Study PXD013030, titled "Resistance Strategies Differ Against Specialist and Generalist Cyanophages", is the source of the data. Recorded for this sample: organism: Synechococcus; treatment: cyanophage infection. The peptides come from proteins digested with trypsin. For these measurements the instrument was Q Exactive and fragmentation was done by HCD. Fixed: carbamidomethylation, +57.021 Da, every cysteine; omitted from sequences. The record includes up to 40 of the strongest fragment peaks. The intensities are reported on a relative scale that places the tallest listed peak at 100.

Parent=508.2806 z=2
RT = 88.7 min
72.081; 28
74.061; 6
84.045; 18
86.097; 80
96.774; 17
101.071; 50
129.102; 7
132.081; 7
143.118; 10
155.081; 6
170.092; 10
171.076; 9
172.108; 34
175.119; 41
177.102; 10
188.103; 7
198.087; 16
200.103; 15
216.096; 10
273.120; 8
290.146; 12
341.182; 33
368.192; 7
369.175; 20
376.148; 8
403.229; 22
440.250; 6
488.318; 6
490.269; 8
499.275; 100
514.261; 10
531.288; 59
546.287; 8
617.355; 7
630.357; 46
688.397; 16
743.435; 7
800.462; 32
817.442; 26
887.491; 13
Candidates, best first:
1) QSGLVQIDR (99%)
PTMs: none
Precursor error: +0.8 ppm
Peak labels:
72.081; 28 V immonium
74.061; 6 unassigned
84.045; 18 Q-NH3 immonium
86.097; 80 L/I immonium
96.774; 17 unassigned
101.071; 50 a1
129.102; 7 unassigned
132.081; 7 unassigned
143.118; 10 unassigned
155.081; 6 unassigned
170.092; 10 unassigned
171.076; 9 unassigned
172.108; 34 unassigned
175.119; 41 y1
177.102; 10 unassigned
188.103; 7 a2
198.087; 16 b2-H2O
200.103; 15 unassigned
216.096; 10 b2
273.120; 8 b3
290.146; 12 y2
341.182; 33 unassigned
368.192; 7 b4-H2O
369.175; 20 b4-NH3
376.148; 8 unassigned
403.229; 22 y3
440.250; 6 unassigned
488.318; 6 unassigned
490.269; 8 unassigned
499.275; 100 precursor-H2O²⁺
514.261; 10 y4-NH3
531.288; 59 y4
546.287; 8 unassigned
617.355; 7 unassigned
630.357; 46 y5
688.397; 16 unassigned
743.435; 7 y6
800.462; 32 y7
817.442; 26 unassigned
887.491; 13 y8